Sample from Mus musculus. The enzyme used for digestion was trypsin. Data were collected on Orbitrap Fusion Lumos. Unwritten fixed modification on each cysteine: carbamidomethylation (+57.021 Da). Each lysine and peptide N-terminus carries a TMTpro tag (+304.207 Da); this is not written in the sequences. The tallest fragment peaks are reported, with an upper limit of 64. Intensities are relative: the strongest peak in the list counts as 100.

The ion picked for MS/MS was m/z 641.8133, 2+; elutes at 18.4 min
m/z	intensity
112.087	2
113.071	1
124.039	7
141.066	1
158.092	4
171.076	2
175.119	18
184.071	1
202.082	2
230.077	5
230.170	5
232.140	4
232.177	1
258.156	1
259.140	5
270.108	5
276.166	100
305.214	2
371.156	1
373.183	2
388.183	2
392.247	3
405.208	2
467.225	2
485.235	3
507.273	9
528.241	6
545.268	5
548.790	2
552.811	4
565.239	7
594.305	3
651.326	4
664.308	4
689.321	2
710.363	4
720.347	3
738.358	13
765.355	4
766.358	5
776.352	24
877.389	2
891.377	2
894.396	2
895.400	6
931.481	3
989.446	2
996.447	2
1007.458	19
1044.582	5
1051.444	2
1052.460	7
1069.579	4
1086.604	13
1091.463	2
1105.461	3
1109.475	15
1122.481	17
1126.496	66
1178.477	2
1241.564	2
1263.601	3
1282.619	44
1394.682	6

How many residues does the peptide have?
10 residues in total.

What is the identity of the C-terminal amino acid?
Arginine, symbol R.

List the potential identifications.
SDSGSPGDTR (0.99)

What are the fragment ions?
- y2, 276.166
- precursor, 1282.619
- y8, 776.352
- b8, 1007.458
- y1, 175.119
- b5, 738.358
- b2, 507.273
- y5-NH3, 528.241
- y5, 545.268
- y2-NH3, 259.140
- internal-PGD, 270.108
- b4, 651.326
- y1-NH3, 158.092
- a5, 710.363
- b5-H2O, 720.347
- b1, 392.247
- b3, 594.305
- tag ion, 305.214
- immonium R-NH3, 112.087
- y7, 689.321
- y9, 891.377
- y3-H2O, 373.183
- b8-H2O, 989.446
- internal-PGDT, 371.156
- y2-H2O, 258.156